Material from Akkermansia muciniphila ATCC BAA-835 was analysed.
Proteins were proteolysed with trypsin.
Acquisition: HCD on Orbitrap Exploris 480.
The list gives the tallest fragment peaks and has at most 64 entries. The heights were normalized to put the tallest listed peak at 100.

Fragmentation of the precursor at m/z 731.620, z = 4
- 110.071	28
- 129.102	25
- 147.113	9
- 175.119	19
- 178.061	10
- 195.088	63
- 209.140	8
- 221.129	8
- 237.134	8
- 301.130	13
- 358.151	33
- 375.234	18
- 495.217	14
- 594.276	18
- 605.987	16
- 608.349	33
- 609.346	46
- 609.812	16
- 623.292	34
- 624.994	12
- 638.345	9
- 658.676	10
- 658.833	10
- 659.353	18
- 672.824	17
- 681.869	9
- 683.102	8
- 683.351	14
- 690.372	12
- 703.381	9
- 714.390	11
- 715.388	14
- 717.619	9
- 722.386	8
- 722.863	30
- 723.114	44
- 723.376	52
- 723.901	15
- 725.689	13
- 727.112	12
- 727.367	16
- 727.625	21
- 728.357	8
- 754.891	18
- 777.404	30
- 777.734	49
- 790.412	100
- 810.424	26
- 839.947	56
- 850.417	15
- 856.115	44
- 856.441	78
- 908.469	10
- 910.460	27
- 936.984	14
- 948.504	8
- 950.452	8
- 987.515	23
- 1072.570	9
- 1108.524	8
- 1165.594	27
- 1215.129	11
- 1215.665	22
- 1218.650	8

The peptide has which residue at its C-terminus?
The residue is arginine (R).

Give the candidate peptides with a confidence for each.
GHYHVGEGITGHVAETGRPHVIEDISR
Probability: 99%

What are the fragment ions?
175.119 (y1) | 375.234 (y3) | 690.372 (y12++) | 754.891 (y13++) | 790.412 (y14++) | 839.947 (y15++) | 908.469 (y16++) | 605.987 (y16+++) | 936.984 (y17++) | 624.994 (y17+++) | 987.515 (y18++) | 658.676 (y18+++) | 1072.570 (y20++) | 715.388 (y20+++) | 1165.594 (y22++) | 777.404 (y22+++) | 1215.129 (y23++) | 810.424 (y23+++) | 856.115 (y24+++) | 910.460 (y25+++) | 683.102 (y25++++) | 195.088 (b2) | 358.151 (b3) | 495.217 (b4) | 594.276 (b5) | 950.452 (b9) | 1108.524 (b11) | 623.292 (b12++) | 672.824 (b13++) | 850.417 (b24+++) | 681.869 (y12-NH3++) | 727.112 (parent-H2O++++) | 727.367 (parent-NH3++++) | 209.140 (internal HV-CO) | 237.134 (internal HV) | 301.130 (internal HY) | 110.071 (imm(H)) | 683.351 (y25++++ M+1) | 777.734 (y22+++ M+1)